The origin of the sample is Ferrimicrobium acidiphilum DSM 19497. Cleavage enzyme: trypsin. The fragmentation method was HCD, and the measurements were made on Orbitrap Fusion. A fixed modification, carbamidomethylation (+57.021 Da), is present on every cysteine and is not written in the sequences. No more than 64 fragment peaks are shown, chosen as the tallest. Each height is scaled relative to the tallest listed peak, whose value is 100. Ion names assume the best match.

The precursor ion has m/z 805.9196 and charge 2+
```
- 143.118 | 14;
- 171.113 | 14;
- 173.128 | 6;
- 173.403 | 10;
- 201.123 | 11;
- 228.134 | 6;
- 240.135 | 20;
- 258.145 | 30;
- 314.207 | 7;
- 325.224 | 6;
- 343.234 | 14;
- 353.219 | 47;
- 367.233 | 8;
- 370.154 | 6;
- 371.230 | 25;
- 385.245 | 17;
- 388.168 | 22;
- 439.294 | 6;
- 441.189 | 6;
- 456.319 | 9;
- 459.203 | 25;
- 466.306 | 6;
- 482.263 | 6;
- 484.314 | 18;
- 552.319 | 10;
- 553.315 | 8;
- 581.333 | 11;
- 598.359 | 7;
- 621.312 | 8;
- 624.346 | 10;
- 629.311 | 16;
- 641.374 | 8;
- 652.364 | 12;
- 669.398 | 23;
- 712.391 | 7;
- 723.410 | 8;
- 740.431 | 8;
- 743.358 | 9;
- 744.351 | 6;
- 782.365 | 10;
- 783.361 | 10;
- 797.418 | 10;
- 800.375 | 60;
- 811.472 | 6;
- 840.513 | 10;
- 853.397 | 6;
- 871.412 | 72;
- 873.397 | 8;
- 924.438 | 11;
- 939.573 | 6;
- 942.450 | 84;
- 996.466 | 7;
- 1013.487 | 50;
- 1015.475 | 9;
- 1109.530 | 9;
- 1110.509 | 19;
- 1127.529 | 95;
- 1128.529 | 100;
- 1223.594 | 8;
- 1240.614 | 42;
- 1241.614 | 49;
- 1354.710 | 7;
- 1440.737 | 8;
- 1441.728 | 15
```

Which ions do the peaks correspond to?
1128.53 (y12 M+1) | 1127.53 (y12) | 942.45 (y10) | 871.41 (y9) | 800.38 (y8) | 1013.49 (y11) | 1241.61 (y13 M+1) | 353.22 (b4-H2O) | 1240.61 (y13) | 258.15 (b3) | 459.20 (y4) | 371.23 (b4) | 669.40 (b7) | 388.17 (y3) | 240.14 (b3-H2O) | 1110.51 (y12-NH3) | 484.31 (b5) | 629.31 (y6) | 343.23 (a4) | 143.12 (a2) | 171.11 (b2) | 652.36 (b7-NH3) | 581.33 (b6-NH3) | 201.12 (internal SL) | 924.44 (y10-H2O) | 797.42 (precursor-NH3++) | 782.37 (y8-H2O) | 743.36 (y7) | 1109.53 (y12-H2O) | 456.32 (a5) | 1223.59 (y13-NH3) | 740.43 (b8) | 1440.74 (y15) | 723.41 (b8-NH3) | 314.21 (internal SLL) | 996.47 (y11-NH3) | 598.36 (b6) | 811.47 (b9) | 173.13 (internal SL-CO) | 466.31 (b5-H2O) | 370.15 (y3-H2O) | 441.19 (y4-H2O) | 853.40 (y9-H2O) | 228.13 (internal LN)

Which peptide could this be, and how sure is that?
AVSLLNAAAGNGIAHTM (99%)

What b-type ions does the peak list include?
b2, b3, b4, b5, b6, b7, b8 and b9.

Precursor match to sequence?
The deviation from the calculated m/z of 805.9196 is 0.0 ppm.

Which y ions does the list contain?
y3, y4, y6, y7, y8, y9, y10, y11, y12, y13 and y15.

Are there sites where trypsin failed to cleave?
None.